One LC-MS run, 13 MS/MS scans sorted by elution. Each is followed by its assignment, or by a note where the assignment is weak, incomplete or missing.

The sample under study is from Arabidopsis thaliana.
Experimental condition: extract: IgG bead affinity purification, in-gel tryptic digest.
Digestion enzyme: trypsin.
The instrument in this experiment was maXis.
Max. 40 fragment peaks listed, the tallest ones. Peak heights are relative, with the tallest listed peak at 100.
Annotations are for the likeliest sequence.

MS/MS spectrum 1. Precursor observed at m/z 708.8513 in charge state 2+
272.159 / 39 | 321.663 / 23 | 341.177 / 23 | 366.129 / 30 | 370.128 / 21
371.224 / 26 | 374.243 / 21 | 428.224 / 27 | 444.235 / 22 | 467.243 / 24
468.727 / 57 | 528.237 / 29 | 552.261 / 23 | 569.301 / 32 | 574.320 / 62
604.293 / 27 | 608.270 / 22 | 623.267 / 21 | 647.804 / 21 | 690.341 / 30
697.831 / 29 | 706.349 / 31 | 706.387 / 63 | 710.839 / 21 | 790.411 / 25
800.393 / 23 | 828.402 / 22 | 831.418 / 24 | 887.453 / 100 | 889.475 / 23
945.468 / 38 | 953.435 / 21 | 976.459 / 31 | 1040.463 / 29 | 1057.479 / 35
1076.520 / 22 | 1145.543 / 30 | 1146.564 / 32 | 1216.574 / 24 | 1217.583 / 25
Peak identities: 374.24 -> y3 +QVK; 574.32 -> y5 +AE; 831.42 -> y7 +QE; 945.47 -> y8 +N; 1145.54 -> y10 +AE; 1216.57 -> y11 +A; 272.16 -> b3 +SIA; 1057.48 -> y9-NH3; 1217.58 -> y11 M+1
Matches:
#1 SIAAENQEAEQVK, 99%

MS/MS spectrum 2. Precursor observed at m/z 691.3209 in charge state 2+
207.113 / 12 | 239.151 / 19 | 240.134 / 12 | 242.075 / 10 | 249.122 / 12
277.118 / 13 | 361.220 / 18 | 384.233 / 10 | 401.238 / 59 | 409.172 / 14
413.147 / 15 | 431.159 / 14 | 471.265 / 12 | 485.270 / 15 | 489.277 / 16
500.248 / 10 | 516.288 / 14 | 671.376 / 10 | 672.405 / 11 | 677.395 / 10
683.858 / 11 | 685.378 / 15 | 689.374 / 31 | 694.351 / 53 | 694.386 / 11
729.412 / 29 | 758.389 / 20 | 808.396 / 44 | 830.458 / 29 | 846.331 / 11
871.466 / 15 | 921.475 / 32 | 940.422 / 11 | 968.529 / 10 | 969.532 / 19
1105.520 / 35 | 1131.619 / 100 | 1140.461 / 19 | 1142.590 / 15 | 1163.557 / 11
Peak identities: 729.41 -> y7; 830.46 -> y8 +T; 1105.52 -> y10 +DC(+57.02); 277.12 -> b2 +FE; 249.12 -> a2
Matches:
#1 FEDC(+57.02)TGPDTVIK, 90%

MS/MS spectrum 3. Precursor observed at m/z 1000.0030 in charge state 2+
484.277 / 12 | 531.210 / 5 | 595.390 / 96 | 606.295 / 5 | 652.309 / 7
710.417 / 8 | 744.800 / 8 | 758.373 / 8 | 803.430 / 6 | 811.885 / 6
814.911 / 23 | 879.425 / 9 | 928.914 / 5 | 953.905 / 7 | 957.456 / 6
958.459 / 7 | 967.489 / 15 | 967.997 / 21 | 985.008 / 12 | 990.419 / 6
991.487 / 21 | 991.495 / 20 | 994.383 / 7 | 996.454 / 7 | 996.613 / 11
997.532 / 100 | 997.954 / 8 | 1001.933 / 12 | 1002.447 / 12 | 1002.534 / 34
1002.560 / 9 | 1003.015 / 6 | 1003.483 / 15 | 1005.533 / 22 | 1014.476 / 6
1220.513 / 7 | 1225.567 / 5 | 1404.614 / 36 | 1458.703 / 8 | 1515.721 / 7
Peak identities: 595.39 -> y5; 710.42 -> y6 +D; 1458.70 -> y12; 1515.72 -> y13 +G; 758.37 -> y13^2; 814.91 -> y14^2 +L; 879.43 -> y15^2 +E; 484.28 -> b4; 1014.48 -> b9; 1404.61 -> b12 +M(+15.99)QD; 967.49 -> y8-H2O; 968.00 -> precursor-CH4SO^2; 991.49 -> precursor-NH3^2
Matches:
#1 LQELGPM(+15.99)TQM(+15.99)QDPPLLR, 90%

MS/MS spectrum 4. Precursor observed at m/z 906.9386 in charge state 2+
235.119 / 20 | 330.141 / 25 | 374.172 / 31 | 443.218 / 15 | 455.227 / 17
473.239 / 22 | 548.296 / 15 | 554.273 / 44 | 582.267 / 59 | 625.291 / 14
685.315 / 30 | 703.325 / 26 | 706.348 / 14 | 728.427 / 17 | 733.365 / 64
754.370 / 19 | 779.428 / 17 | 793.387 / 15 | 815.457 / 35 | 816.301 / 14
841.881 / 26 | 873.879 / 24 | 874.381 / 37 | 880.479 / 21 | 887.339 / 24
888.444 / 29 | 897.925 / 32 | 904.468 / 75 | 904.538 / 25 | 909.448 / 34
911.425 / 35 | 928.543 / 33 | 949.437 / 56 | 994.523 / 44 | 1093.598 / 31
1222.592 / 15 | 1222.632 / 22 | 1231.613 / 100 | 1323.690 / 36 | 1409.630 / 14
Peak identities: 1231.61 -> y11; 733.37 -> y13^2 +PH; 582.27 -> b5; 330.14 -> b3-H2O; 554.27 -> a5; 897.93 -> precursor-H2O^2
Matches:
#1 (+42.01)-ASFPHPGSVTVC(+57.02)EINR, 60%

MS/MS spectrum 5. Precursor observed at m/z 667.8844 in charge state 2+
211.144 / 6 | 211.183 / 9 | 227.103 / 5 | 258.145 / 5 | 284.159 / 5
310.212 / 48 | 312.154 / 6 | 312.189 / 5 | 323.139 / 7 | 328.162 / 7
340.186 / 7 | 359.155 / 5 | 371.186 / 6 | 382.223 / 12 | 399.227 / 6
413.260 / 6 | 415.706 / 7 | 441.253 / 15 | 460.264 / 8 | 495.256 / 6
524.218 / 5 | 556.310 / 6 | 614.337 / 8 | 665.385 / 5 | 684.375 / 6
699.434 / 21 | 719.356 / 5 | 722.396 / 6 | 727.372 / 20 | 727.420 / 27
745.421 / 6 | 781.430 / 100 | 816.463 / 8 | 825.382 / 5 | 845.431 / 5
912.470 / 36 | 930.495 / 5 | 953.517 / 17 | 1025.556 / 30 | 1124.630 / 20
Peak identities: 684.38 -> y6; 781.43 -> y7 +P; 912.47 -> y8 +M; 1025.56 -> y9 +I; 1124.63 -> y10 +V; 211.14 -> b2 +IP; 310.21 -> b3 +V; 382.22 -> y3-H2O; 441.25 -> PVIM internal
Matches:
#1 IPVIMPGNLQPR, 90%

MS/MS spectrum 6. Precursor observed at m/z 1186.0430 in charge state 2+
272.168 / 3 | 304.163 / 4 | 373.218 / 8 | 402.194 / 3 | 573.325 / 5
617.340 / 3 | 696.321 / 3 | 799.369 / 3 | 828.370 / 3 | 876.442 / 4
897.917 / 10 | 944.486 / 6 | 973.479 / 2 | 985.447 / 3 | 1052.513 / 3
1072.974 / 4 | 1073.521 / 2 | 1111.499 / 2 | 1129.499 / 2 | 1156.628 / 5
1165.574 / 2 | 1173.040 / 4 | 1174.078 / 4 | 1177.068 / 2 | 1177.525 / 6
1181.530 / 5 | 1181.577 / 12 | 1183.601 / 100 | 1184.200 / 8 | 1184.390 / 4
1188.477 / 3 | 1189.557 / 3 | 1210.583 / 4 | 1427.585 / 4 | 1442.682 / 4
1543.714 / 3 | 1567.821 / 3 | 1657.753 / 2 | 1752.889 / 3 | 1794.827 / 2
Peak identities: 272.17 -> y2 +PR; 373.22 -> y3 +T; 617.34 -> y5 +ML; 944.49 -> y8 +PTE; 1073.52 -> y9 +E; 1543.71 -> y13; 985.45 -> y17^2; 402.19 -> b4; 828.37 -> b8; 1427.59 -> b13; 696.32 -> b7-NH3; 1177.53 -> precursor-NH3^2
Matches:
#1 QVSSPDVDYSYGEPTEMLTPR, 90%

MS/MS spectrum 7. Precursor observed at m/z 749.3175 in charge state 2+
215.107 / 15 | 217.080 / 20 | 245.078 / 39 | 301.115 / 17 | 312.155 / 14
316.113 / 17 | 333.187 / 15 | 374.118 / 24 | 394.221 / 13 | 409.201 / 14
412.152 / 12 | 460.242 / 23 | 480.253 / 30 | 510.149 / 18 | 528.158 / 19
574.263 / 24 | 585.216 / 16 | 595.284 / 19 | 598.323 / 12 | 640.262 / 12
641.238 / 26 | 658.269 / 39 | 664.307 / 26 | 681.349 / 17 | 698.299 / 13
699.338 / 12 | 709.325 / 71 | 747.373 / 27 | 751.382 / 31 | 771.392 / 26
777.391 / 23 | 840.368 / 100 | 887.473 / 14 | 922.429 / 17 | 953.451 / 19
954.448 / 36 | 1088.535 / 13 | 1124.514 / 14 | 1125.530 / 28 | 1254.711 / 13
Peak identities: 333.19 -> y3 +TGR; 480.25 -> y4 +F; 595.28 -> y5 +D; 709.33 -> y6 +N; 840.37 -> y7 +M; 953.45 -> y8 +L; 1124.51 -> y10 +GN; 245.08 -> b2 +DE; 374.12 -> b3 +E; 658.27 -> b6 +GNL; 528.16 -> b5-NH3; 640.26 -> b6-H2O; 641.24 -> b6-NH3; 217.08 -> a2; 301.12 -> EGN internal; 316.11 -> EEG internal
Matches:
#1 DEEGNLMNDFTGR, 99%

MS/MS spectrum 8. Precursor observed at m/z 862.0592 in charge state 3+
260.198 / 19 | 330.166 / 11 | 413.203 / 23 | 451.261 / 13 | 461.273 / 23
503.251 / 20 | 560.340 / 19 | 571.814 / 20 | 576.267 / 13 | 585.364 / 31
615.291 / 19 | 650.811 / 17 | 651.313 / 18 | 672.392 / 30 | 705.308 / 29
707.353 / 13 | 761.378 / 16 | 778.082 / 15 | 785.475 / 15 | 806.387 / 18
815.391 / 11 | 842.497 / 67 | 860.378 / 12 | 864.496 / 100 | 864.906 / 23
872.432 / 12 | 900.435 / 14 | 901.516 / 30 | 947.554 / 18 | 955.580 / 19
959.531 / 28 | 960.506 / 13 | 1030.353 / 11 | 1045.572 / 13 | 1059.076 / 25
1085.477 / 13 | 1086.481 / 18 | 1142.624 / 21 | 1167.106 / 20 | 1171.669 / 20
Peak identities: 461.27 -> y4; 560.34 -> y5 +V; 901.52 -> y8 +PLM; 451.26 -> y8^2; 1045.57 -> y10 +SG; 1142.62 -> y11 +P; 571.81 -> y11^2; 1086.48 -> y19^2; 413.20 -> b4; 576.27 -> b5 +Y; 705.31 -> b6 +E; 503.25 -> PIYE internal
Matches:
#1 DSPIYESM(+15.99)VEC(+57.02)DPSGPLMVNVTK, 90%
Looks chimeric with: RVGDSESVGGDGLAISELGISPEIVK (3+, m/z 862.12): 585.36 -> y5; 672.39 -> y6; 785.48 -> y7; 842.50 -> y8; 955.58 -> y9

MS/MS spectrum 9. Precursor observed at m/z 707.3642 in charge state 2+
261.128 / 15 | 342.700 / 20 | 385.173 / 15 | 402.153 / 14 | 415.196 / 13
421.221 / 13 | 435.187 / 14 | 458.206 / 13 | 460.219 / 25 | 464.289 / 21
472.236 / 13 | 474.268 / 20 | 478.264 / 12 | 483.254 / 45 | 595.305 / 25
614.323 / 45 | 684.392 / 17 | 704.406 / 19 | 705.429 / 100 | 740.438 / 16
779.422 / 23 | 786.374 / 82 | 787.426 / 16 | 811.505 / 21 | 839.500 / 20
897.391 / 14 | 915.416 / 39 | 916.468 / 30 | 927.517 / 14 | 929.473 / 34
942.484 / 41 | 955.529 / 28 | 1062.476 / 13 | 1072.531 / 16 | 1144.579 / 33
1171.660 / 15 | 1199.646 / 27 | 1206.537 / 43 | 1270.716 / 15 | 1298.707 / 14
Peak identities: 595.31 -> y5; 779.42 -> y7 +AI; 942.48 -> y8 +Y; 472.24 -> b5
Matches:
#1 TAVAEYAIAMAFR, 90%

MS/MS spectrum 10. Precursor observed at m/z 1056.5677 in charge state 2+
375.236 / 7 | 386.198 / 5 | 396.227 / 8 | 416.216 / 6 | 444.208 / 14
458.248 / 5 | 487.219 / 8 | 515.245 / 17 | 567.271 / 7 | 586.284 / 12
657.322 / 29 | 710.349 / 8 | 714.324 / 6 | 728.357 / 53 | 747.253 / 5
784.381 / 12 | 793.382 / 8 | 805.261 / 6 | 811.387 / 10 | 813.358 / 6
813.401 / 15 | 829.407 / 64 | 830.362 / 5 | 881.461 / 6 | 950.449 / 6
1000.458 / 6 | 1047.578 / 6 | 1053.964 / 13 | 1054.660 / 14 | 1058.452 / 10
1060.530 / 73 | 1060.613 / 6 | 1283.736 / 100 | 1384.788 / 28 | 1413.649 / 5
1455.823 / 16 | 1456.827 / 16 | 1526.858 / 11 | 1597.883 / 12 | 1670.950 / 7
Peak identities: 375.24 -> y3 +ISR; 1283.74 -> y12; 1384.79 -> y13 +T; 1455.82 -> y14 +A; 1526.86 -> y15 +A; 1597.88 -> y16 +A; 444.21 -> b5; 515.25 -> b6 +A; 586.28 -> b7 +A; 657.32 -> b8 +A; 728.36 -> b9 +A; 829.41 -> b10 +T; 710.35 -> b9-H2O; 811.39 -> b10-H2O; 416.22 -> a5; 1047.58 -> precursor-H2O^2; 1456.83 -> y14 M+1
Matches:
#1 GDTAVAAAATPGTNIAELIISR, 90%

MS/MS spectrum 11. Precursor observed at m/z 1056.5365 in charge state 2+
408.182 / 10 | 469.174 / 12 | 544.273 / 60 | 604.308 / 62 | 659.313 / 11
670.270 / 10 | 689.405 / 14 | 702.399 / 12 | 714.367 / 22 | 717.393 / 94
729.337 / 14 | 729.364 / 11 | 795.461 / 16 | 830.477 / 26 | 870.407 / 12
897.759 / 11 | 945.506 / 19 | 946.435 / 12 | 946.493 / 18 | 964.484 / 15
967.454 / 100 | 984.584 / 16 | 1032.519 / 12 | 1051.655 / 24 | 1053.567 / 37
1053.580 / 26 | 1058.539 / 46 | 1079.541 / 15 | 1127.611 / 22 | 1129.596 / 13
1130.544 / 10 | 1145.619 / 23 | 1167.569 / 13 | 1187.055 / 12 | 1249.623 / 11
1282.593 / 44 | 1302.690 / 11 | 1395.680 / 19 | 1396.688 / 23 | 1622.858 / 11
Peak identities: 870.41 -> y7; 967.45 -> y8 +P; 1167.57 -> y10 +SI; 1282.59 -> y11 +D; 1395.68 -> y12 +L; 604.31 -> b5; 717.39 -> b6 +L; 830.48 -> b7 +L; 945.51 -> b8 +D; 1145.62 -> b10 +SI; 1127.61 -> b10-H2O; 729.36 -> b13-NH3^2; 1396.69 -> y12 M+1
Matches:
#1 (-17.03)-QHLELLLDSIPTMFQESK, 90%

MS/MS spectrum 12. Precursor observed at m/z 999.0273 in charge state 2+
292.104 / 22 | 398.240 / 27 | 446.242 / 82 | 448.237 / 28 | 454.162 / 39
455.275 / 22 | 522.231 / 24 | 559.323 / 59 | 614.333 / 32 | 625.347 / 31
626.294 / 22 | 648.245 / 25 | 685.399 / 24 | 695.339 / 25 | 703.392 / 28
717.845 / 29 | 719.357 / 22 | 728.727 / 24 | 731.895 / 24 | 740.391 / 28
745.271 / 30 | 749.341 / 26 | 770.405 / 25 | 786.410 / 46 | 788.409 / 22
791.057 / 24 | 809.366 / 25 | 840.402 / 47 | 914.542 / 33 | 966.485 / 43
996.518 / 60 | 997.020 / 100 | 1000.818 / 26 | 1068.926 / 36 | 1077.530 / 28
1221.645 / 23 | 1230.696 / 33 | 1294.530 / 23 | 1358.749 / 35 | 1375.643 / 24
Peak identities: 446.24 -> y4; 559.32 -> y5 +L; 1358.75 -> y12; 522.23 -> b5-H2O
Matches:
#1 AFGYTVEALEMLLLPMAK, 60%

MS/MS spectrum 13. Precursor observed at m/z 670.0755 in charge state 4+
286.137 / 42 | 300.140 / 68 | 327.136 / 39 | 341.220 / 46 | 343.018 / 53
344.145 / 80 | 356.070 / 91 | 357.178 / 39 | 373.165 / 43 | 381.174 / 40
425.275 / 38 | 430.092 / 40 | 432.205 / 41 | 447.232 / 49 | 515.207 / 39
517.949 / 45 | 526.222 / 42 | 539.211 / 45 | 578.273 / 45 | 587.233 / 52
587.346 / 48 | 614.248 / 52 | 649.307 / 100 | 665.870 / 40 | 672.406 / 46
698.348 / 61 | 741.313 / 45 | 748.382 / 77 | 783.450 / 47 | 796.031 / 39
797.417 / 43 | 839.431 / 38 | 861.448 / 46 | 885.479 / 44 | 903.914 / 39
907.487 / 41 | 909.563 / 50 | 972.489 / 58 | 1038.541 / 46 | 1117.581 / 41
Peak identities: 578.27 -> y4; 649.31 -> y5 +A; 748.38 -> y6 +V; 861.45 -> y7 +I; 1117.58 -> y9 +QQ; 972.49 -> y8-NH3; 327.14 -> b3-H2O; 614.25 -> b6-H2O; 344.15 -> IDD internal
Matches:
#1 QSEEASIDDLMELVQQIVAFHM(+15.99)K, 60%